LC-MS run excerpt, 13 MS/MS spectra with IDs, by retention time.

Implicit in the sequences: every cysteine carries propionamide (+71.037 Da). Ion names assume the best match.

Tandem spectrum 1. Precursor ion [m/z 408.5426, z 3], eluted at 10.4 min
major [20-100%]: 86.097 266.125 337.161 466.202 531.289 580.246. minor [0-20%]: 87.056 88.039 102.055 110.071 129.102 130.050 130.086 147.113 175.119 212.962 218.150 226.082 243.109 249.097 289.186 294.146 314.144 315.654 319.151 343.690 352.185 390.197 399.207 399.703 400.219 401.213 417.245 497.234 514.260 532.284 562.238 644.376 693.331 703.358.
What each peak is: {"y1 +K": 147.113, "y2 +A": 218.150, "y3 +A": 289.186, "y4 +Q": 417.245, "y5 +N": 531.289, "y6 +I": 644.376, "b2 +HQ": 266.125, "b3 +A": 337.161, "b4 +E": 466.202, "b5 +N": 580.246, "b6 +I": 693.331, "y1-H2O": 129.102, "y1-NH3": 130.086, "y4-NH3": 400.219, "y5-NH3": 514.260, "b2-NH3": 249.097, "b3-H2O": 319.151, "b5-H2O": 562.238, "int NQ": 243.109, "int NQA": 314.144, "immonium L/I": 86.097, "immonium N": 87.056, "immonium E": 102.055, "immonium H": 110.071}
Putative IDs:
1. HQAENINQAAK (confidence 99%)
Protein: B-cell receptor-associated protein 29 (BCAP29, Q32KL9); Order not shown by the fragments: H1-Q2

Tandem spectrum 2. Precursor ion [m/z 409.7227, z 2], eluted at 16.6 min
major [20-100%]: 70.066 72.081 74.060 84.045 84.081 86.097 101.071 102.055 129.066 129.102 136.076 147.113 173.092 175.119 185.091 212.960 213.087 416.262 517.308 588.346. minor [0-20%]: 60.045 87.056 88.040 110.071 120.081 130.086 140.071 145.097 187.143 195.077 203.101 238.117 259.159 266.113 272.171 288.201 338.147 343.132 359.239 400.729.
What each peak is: {"y1 +R": 175.119, "y2 +L": 288.201, "y3 +A": 359.239, "y4 +G": 416.262, "y5 +T": 517.308, "y5++": 259.159, "y6 +A": 588.346, "b2-H2O": 213.087, "a1": 102.055, "a2": 203.101, "int GA-CO": 101.071, "int GA": 129.066, "int TA-CO": 145.097, "int TA": 173.092, "immonium T": 74.060, "immonium E-H2O": 84.045, "immonium L/I": 86.097}
Putative IDs:
1. ETATGALR (confidence 99%)
Protein: HEAT repeat containing 3 (HEATR3, A0AAA9S0G4); Order not shown by the fragments: E1-T2

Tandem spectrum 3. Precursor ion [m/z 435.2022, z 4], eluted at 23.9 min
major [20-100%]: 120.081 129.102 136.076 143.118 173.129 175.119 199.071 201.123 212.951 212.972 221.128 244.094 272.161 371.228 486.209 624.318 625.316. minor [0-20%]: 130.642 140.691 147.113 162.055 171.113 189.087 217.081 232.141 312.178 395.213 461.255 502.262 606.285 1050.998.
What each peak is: {"y1 +R": 175.119, "y2 +H": 312.178, "b2 +TV": 201.123, "b3 +A": 272.161, "b4 +V": 371.228, "y3-CH4SO": 395.213, "a2": 173.129, "int VA-CO": 143.118, "int VA": 171.113, "int SE-CO": 189.087, "int SE-H2O": 199.071, "int SE": 217.081, "int QD": 244.094, "immonium Y": 136.076}
Putative IDs:
1. TVAVYSEQDTGQM[+15.9949]HR (confidence 90%)
Order not shown by the fragments: T1-V2, Y5-M13

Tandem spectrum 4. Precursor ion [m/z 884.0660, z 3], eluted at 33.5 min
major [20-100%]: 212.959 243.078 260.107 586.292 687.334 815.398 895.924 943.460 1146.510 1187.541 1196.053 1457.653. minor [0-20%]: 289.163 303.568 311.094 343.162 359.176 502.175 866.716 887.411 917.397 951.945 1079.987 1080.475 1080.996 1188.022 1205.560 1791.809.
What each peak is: {"y2 +NR": 289.163, "y5 +PAE": 586.292, "y6 +T": 687.334, "y7 +Q": 815.398, "y8 +Q": 943.460, "y12": 1457.653, "y15++ +PHV": 895.924, "y19++": 1146.510, "y20++ +V": 1196.053, "b2 +MQ": 260.107, "b3 +V": 359.176, "y15-NH3++": 887.411, "y16-NH3++": 951.945, "y18-H2O++": 1079.987, "y18-NH3++": 1080.475, "y20-NH3++": 1187.541, "b2-NH3": 243.078, "int QVD": 343.162, "int DQEE": 502.175}
Putative IDs:
1. MQVDQEEPHVEEQQQQTPAENR (confidence 90%)
Protein: Heat shock 70 kDa protein 4 (HSPA4, E1BBY7); Order not shown by the fragments: M1-Q2, D4-E7, P8-V10, E11-Q14, P18-E20, N21-R22

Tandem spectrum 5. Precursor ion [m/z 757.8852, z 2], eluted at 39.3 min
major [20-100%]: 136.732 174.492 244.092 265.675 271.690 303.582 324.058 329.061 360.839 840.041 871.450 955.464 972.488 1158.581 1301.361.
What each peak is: {"y8": 871.450, "y9 +T": 972.488, "y11 +SV": 1158.581, "b3 +GEG": 244.092, "y9-NH3": 955.464}
Putative IDs:
1. GEGLSVTGTVCHVGK (confidence 90%)
Protein: Dehydrogenase/reductase SDR family member 4 (DHRS4, Q8SPU8); Order not shown by the fragments: G1-G3, S5-V6, G8-K15

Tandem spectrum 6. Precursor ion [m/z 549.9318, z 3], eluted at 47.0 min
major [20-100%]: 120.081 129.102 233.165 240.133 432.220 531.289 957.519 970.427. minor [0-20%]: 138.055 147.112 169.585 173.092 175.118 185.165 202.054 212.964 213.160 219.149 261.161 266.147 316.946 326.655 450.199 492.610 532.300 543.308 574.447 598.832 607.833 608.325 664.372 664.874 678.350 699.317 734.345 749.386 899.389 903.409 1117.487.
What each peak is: {"y1 +R": 175.118, "y4 +GAE": 432.220, "y5 +V": 531.289, "y5++": 266.147, "y6 +F": 678.350, "y7 +A": 749.386, "b6": 699.317, "b8 +AE": 899.389, "b8++": 450.199, "b9 +A": 970.427, "b10 +F": 1117.487, "immonium F": 120.081}
Putative IDs:
1. AM[+15.9949]TIHEAEAFVGAER (confidence 90%)
Protein: Plexin-B2 (PLXNB2, G3X755); Order not shown by the fragments: A1-E6, A7-E8, G12-E14

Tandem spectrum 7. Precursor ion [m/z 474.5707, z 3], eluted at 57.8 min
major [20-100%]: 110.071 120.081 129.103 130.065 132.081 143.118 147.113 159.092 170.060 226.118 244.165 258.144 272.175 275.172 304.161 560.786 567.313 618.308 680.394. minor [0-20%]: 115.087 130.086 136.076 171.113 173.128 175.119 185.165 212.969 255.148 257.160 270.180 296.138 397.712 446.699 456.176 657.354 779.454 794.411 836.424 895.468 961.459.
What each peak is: {"y1 +K": 147.113, "y2 +Q": 275.172, "y6": 657.354, "y7 +H": 794.411, "y7++": 397.712, "y8 +T": 895.468, "y11++ +PGW": 618.308, "y1-H2O": 129.103, "y1-NH3": 130.086, "y2-H2O": 257.160, "y2-NH3": 258.144, "y10-H2O++": 560.786, "immonium H": 110.071, "immonium W": 159.092}
Putative IDs:
1. WPGWTHGPLDQK (confidence 99%)
Protein: Tubulointerstitial nephritis antigen (TINAG, Q3SZI1); Order not shown by the fragments: P2-W4, G7-D10

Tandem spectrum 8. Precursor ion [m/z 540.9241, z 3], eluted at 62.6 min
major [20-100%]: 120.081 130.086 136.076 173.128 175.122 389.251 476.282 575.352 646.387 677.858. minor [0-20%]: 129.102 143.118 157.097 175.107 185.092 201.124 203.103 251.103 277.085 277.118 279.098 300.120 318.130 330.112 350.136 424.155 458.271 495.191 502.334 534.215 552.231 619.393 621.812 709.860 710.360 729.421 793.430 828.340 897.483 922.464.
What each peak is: {"y1 +R": 175.122, "y3 +TI": 389.251, "y4 +S": 476.282, "y5 +V": 575.352, "y6 +A": 646.387, "y7 +M[+15.9949]": 793.430, "y8 +E": 922.464, "b2 +TT": 203.103, "b3 +D": 318.130, "b5 +YA": 552.231, "b7 +FE": 828.340, "y4-H2O": 458.271, "y7-CH4SO": 729.421, "b2-H2O": 185.092, "b3-H2O": 300.120, "b5-H2O": 534.215, "a2": 175.107, "int DY-CO": 251.103, "int EM[+15.9949]": 277.085, "int FE": 277.118, "int DY": 279.098, "int DYA": 350.136, "int FEM[+15.9949]": 424.155, "int AFEM[+15.9949]": 495.191, "immonium F": 120.081, "immonium Y": 136.076}
Putative IDs:
1. TTDYAFEM[+15.9949]AVSTIR (confidence 99%)
Protein: Hydroxyacid-oxoacid transhydrogenase, mitochondrial (ADHFE1, A6QP15); Order not shown by the fragments: Y4-A5, T12-I13

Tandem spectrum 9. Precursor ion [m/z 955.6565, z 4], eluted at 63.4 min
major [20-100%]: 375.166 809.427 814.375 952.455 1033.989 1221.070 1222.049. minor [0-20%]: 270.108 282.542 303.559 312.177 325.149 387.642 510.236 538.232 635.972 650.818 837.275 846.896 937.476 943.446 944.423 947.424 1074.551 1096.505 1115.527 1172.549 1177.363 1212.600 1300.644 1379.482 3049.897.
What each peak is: {"y2 +HR": 312.177, "y7": 809.427, "y8 +Q": 937.476, "y9 +H": 1074.551, "y11 +PE": 1300.644, "y11++": 650.818, "y15++": 846.896, "y17++ +PN": 952.455, "y18++ +Y": 1033.989, "y19++ +Y": 1115.527, "y20++ +N": 1172.549, "y21++ +P": 1221.070, "y21+++": 814.375, "b3 +DGP": 270.108, "b7": 837.275, "b13": 1379.482, "y17-H2O++": 943.446, "b10-NH3": 1177.363, "int PNY": 375.166, "int PNYY": 538.232}
Putative IDs:
1. DGPMCMMDNQGGAPNYYPNSFSAPEHQPSALEHR (confidence 90%)
Protein: Catalase (CAT, P00432); Order not shown by the fragments: D1-P3, M4-M7, D8-A13, P18-N19, S20-A23, P24-E25, P28-E32, H33-R34

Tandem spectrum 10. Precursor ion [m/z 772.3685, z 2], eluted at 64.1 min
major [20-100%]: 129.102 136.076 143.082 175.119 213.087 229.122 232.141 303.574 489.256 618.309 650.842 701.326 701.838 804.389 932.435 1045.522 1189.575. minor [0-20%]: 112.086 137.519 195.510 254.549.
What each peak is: {"y1 +R": 175.119, "y2 +G": 232.141, "y4 +AW": 489.256, "y7 +QWE": 932.435, "y8 +L": 1045.522, "y10 +GS": 1189.575, "y12++ +PD": 701.326, "b2 +AA": 143.082, "int PD": 213.087, "immonium R-NH3": 112.086}
Putative IDs:
1. AAPDGSLQWEAWGR (confidence 99%)
Order not shown by the fragments: P3-D4, G5-S6, Q8-E10, A11-W12

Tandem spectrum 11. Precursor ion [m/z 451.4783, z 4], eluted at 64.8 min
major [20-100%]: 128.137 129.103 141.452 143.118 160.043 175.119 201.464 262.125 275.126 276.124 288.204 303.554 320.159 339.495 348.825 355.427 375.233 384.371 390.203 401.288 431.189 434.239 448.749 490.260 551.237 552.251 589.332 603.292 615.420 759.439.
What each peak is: {"y1 +R": 175.119, "y2 +L": 288.204, "y3 +S": 375.233, "y4 +D": 490.260, "y5 +V": 589.332, "y7 +AV": 759.439, "y8++ +H": 448.749, "b2 +HH": 275.126, "b4 +FE": 551.237, "b4++": 276.124, "b9+++": 348.825, "int FEL": 390.203}
Putative IDs:
1. HHFELAGDHAVVDSLR (confidence 99%)
Protein: Mitochondrial intermediate peptidase (MIPEP, A0AAA9SQY1); Order not shown by the fragments: F3-E4, L5-D8, A10-V11

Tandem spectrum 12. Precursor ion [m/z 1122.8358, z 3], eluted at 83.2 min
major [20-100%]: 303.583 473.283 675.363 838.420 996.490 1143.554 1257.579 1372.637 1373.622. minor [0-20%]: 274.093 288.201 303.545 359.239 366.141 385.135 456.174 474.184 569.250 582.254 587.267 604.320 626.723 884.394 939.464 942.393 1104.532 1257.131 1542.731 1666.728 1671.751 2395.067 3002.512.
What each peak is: {"y2 +LR": 288.201, "y3 +A": 359.239, "y4 +N": 473.283, "y5 +M": 604.320, "y6 +A": 675.363, "y7 +Y": 838.420, "y8 +T": 939.464, "y9 +G": 996.490, "y10 +F": 1143.554, "y12 +DN": 1372.637, "y14 +GI": 1542.731, "y15 +E": 1671.751, "b5": 474.184, "b6 +L": 587.267, "b4-H2O": 385.135, "b5-H2O": 456.174, "b6-H2O": 569.250}
Putative IDs:
1. EDSAALYDAIM[+15.9949]NAGQEEGIDNFGTYAMNALR (confidence 90%)
Protein: Dimethylglycine dehydrogenase (DMGDH, F1MDJ6); Order not shown by the fragments: E1-A5, Y7-E16, G18-I19, D20-N21, L30-R31

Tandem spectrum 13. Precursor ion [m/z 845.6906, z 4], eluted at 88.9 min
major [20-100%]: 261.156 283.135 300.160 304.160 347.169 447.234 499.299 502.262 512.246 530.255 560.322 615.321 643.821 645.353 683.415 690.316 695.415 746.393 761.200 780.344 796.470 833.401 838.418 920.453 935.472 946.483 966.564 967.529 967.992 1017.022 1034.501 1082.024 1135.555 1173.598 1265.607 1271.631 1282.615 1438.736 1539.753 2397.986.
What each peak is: {"y2 +NK": 261.156, "y3 +W": 447.234, "y4 +L": 560.322, "y5 +W": 746.393, "y7 +SS": 920.453, "y8 +N": 1034.501, "y9 +T": 1135.555, "y10 +F": 1282.615, "y12 +GV": 1438.736, "y13 +T": 1539.753, "b7": 683.415, "y10-NH3": 1265.607}
Putative IDs:
1. VIINAATLTGAMDIALGSGATGVFTNSSWLWNK (confidence 90%)
Protein: Cytosol aminopeptidase (LAP3, P00727); Order not shown by the fragments: V1-T7, L8-A20, G22-V23, N32-K33

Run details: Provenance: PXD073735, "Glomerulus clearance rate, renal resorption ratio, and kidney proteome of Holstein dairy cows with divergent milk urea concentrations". The biological source of the sample is Bos taurus. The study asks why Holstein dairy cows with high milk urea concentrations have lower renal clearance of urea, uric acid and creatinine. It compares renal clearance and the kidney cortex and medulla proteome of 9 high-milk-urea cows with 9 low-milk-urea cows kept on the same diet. The proteins had been digested by trypsin. The spectra were recorded on Q Exactive HF.